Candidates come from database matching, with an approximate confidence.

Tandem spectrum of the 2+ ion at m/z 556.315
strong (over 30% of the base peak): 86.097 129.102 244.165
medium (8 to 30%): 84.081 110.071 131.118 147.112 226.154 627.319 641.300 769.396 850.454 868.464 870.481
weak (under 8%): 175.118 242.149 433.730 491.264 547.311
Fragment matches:
ion	m/z
y1 +K	147.11
y2 +P	244.17
y7	870.48
b2 +LQ	242.15
b5 +DHF	641.30
b6 +K	769.40
b7 +V	868.46
y1-H2O	129.10
y2-H2O	226.15
y8-NH3²⁺	491.26
b7-H2O	850.45
parent-H2O²⁺	547.31
immonium K-NH3	84.08
immonium L/I	86.10
immonium H	110.07
Ranked matches:
1. LQDHFKVPK - 0.99
Modifications: none
Intensity explained: 92%
Backbone bonds with an ion: 5 of 8
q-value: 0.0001
Order not fixed by the main ion series: L1-Q2, D3-F5

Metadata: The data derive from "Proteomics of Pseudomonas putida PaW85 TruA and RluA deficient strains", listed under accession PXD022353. Taxonomy: Pseudomonas putida KT2440. Recorded for this sample: strain: PaW85 (KT2440 isogenic); material: whole cells; genotype: rluA deletion; medium: M9 glucose + casamino acids; time: mid-log phase. Enzyme used for proteolysis: trypsin. Instrument of acquisition: LTQ Orbitrap XL.